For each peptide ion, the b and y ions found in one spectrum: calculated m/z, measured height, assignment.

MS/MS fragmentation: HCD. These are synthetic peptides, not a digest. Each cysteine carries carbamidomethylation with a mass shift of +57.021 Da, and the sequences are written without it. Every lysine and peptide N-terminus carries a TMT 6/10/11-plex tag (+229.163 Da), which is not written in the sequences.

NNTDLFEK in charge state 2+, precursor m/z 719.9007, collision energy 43
{344.213, 510}(b(1)) {376.276, 350}(y(1)) {458.256, 250}(b(2))
{505.318, 150}(y(2)) {559.304, 110}(b(3)) {652.387, 110}(y(3))
{674.331, 1000}(b(4)) {765.471, 70}(y(4)) {787.415, 100}(b(5))
{880.498, 20}(y(5)) {934.483, 30}(b(6)) {1063.526, 10}(b(7))

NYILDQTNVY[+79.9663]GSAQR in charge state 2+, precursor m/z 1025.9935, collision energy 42
{175.119, 430}(y(1)) {303.178, 90}(y(2)) {344.213, 1000}(b(1))
{374.215, 110}(y(3)) {461.247, 70}(y(4)) {507.276, 840}(b(2))
{518.268, 130}(y(5)) {620.361, 410}(b(3)) {733.445, 170}(b(4))
{761.298, 60}(y(6)) {848.472, 330}(b(5)) {860.366, 50}(y(7))
{974.409, 30}(y(8)) {976.530, 80}(b(6)) {1075.457, 40}(y(9))
{1077.578, 20}(b(7)) {1191.621, 70}(b(8)) {1318.542, 20}(y(11))

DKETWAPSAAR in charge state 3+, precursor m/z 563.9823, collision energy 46
{175.119, 1000}(y(1)) {246.156, 90}(y(2)) {251.143, 50}(y(5)(2+))
{317.193, 90}(y(3)) {345.197, 370}(b(1)) {351.731, 70}(b(2)(2+))
{404.225, 150}(y(4)) {416.252, 330}(b(3)(2+)) {466.776, 480}(b(4)(2+))
{501.278, 570}(y(5)) {559.816, 400}(b(5)(2+)) {572.315, 300}(y(6))
{595.335, 370}(b(6)(2+)) {643.861, 20}(b(7)(2+)) {673.375, 150}(y(10)(2+))
{687.377, 60}(b(8)(2+)) {702.455, 20}(b(2)) {758.394, 240}(y(7))
{831.498, 70}(b(3)) {859.442, 210}(y(8)) {932.545, 90}(b(4))
{988.485, 90}(y(9)) {1118.625, 30}(b(5))

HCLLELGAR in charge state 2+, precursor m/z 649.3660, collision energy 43
{175.119, 1000}(y(1)) {246.156, 80}(y(2)) {303.178, 190}(y(3))
{367.229, 690}(b(1)) {377.218, 180}(b(4)(2+)) {416.262, 940}(y(4))
{441.739, 220}(b(5)(2+)) {526.792, 20}(b(7)(2+)) {527.260, 730}(b(2))
{545.304, 140}(y(5)) {640.344, 650}(b(3)) {658.388, 230}(y(6))
{753.428, 390}(b(4)) {771.472, 240}(y(7)) {882.471, 470}(b(5))
{931.503, 490}(y(8)) {995.555, 50}(b(6)) {1052.576, 110}(b(7))

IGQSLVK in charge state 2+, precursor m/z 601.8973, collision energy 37
{343.254, 530}(b(1)) {376.276, 1000}(y(1)) {400.276, 230}(b(2))
{402.263, 20}(y(5)(2+)) {475.344, 320}(y(2)) {528.334, 240}(b(3))
{588.428, 200}(y(3)) {615.366, 280}(b(4)) {675.460, 280}(y(4))
{728.450, 380}(b(5)) {803.519, 80}(y(5)) {827.519, 280}(b(6))
{860.540, 710}(y(6))